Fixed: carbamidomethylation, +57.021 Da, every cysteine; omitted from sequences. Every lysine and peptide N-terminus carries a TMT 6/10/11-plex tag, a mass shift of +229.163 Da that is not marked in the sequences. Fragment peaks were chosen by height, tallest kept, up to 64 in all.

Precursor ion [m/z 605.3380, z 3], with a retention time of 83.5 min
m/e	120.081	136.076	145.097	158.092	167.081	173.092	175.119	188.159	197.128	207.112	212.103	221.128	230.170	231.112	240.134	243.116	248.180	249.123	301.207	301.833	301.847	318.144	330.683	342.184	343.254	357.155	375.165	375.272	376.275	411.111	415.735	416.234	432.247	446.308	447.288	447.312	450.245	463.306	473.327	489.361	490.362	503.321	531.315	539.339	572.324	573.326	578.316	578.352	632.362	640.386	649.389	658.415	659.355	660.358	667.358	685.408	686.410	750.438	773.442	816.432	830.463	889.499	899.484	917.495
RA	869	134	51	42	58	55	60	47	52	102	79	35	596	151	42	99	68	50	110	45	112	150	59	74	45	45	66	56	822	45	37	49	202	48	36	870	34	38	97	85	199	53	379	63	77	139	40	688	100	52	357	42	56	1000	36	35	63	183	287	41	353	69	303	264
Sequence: AMVELGSFTAMAK 99%
Modifications: only the fixed ones
Formula: C75[13C]8H138N16[15N]2O22S2
Mass error: +2.1 ppm
Bonds covered: 12 of 12
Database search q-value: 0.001
Protein: Hemocyanin type 1 (A0A7R6RYX0)
Location: 3361-3373
Precursor neutral mass: 1812.992 Da
Residues the ladder does not order: none
Identified fragments:
m/z 376.28: y1
m/z 447.31: y2
m/z 578.35: y3
m/z 649.39: y4
m/z 750.44: y5
m/z 301.21: b1
m/z 432.25: b2
m/z 531.32: b3
m/z 660.36: b4
m/z 773.44: b5
m/z 830.46: b6
m/z 917.50: b7
m/z 632.36: y4-NH3
m/z 899.48: b7-H2O
m/z 503.32: a3
m/z 889.50: a7
m/z 145.10: int(TA-CO)
m/z 173.09: int(TA)
m/z 221.13: int(FT-CO)
m/z 231.11: int(FT-H2O)
m/z 249.12: int(FT)
m/z 120.08: F immonium
m/z 230.17: tag ion

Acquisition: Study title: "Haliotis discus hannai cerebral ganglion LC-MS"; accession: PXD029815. Sampled organism(s): Haliotis discus hannai. Sample details: run type: fraction series; material: cerebral ganglion; time of day: 00:00 (group D) and 12:00 (group L) mixed in TMT set. Protease: trypsin. Instrument = LTQ FT; fragmentation = HCD.